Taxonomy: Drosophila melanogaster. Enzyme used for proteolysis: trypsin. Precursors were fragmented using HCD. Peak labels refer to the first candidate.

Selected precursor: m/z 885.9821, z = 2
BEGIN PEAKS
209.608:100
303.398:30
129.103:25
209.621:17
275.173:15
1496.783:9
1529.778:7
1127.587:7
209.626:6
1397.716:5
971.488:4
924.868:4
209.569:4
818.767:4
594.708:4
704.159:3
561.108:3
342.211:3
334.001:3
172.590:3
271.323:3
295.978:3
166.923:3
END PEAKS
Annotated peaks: 275.173 = y2; 1529.778 = y16; 971.488 = b10; 1127.587 = b12; 1397.716 = b15; 1496.783 = b16
Likeliest peptide: LKGSGSGQQQGVAQAVKQ (probable)
Calculated mass: 1769.9384 Da; Precursor error: +6.3 ppm; Intensity explained: 18%; Residues the ladder does not order: L1-K2, G3-Q10, G11-V12, A13-A15, K17-Q18